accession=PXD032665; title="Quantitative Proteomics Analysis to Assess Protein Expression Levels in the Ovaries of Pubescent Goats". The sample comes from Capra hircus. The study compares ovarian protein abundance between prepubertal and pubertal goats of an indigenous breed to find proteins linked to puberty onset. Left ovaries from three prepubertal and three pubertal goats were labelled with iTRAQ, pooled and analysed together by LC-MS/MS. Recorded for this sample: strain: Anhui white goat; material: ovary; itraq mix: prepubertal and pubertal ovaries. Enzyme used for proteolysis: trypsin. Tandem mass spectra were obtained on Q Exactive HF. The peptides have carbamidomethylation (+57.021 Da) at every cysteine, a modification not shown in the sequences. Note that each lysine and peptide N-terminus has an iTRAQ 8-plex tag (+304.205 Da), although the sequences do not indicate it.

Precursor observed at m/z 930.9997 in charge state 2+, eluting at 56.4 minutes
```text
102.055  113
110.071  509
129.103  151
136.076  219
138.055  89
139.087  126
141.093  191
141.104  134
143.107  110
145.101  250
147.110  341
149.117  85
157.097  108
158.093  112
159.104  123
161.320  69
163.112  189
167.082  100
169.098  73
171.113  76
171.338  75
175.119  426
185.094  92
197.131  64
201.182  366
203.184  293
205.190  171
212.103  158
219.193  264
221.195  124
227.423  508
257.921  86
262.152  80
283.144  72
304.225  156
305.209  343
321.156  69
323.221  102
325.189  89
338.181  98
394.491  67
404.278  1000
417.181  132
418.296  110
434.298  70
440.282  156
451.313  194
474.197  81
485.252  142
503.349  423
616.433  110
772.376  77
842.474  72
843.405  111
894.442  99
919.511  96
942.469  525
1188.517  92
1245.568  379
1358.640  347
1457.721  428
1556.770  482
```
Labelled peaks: [(175.119, "y1 +R"), (338.181, "y2 +Y"), (485.252, "y3 +F"), (772.376, "y6 +ASE"), (843.405, "y7 +A"), (942.469, "y8 +V"), (1188.517, "y10 +MD"), (1245.568, "y11 +G"), (1358.640, "y12 +I"), (1457.721, "y13 +V"), (404.278, "b1 +V"), (503.349, "b2 +V"), (616.433, "b3 +I"), (919.511, "b6 +GMD"), (158.093, "y1-NH3"), (321.156, "y2-NH3"), (417.181, "internal IGMD"), (102.055, "immonium E"), (136.076, "immonium Y")]
Top hit: VVIGMDVAASEFYR
Confidence: 90%
Lower-ranked matches: n/a
Chemical formula: C77[13C]7H133N20[15N]O24S; Monoisotopic mass: 1859.9758 Da; Error: +4.8 ppm; Explained intensity: 41%; Cleavages seen: 10 of 13; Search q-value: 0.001; Order not fixed by the main ion series: M5-D6, A9-E11